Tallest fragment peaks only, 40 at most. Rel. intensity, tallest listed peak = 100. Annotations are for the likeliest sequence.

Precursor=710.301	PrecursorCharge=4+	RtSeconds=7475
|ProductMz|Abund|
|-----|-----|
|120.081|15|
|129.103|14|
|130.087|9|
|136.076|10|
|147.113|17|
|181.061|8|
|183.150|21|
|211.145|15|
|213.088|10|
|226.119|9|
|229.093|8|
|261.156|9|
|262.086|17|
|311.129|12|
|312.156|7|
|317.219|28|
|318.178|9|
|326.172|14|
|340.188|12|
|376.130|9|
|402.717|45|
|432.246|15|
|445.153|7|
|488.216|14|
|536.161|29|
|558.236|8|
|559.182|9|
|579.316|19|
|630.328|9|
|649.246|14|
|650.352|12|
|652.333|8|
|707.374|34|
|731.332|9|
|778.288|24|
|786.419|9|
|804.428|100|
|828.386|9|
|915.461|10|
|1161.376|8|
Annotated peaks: 147.113 [y1 +K] | 317.219 [y3 +GL] | 432.246 [y4 +D] | 579.316 [y5 +F] | 650.352 [y6 +A] | 707.374 [y7 +G] | 804.428 [y8 +P] | 402.717 [y8^2+] | 262.086 [b2 +NM(ox)] | 376.130 [b3 +N] | 536.161 [b4 +C(cam)] | 649.246 [b5 +I] | 1161.376 [b10] | 129.103 [y1-18] | 130.087 [y1-17] | 786.419 [y8-18] | 915.461 [y9-18] | 183.150 [internal-PL-28] | 211.145 [internal-PL] | 226.119 [internal-PGA] | 229.093 [internal-GGN] | 340.188 [internal-PLE] | 488.216 [internal-PGAFD] | 120.081 [Imm-F]
Peptide: NM(ox)NC(cam)IEMGGNPLENSGFEPGAFDGLK + an aluminium ion in place of three protons (+23.958 Da) (site open)
Posterior probability: 40%
Competing matches: n/a
Observed mass: 2837.175 Da

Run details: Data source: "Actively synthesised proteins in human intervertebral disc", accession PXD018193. The biological material was derived from Homo sapiens. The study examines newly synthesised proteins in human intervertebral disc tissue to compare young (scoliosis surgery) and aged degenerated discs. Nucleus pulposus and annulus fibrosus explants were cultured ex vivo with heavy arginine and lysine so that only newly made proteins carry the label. Sample details: material: annulus fibrosus; clinical group: adolescent idiopathic scoliosis (young, non-degenerated); treatment: ex vivo explant culture with heavy arginine and lysine in hypoxia (1% oxygen); time: 7 days; medium: arginine- and lysine-free alpha-MEM with 10% dialysed FBS, Arg6 and Lys4. Peptides were generated by digestion with trypsin. How were the spectra acquired? On Orbitrap Fusion Lumos, using HCD.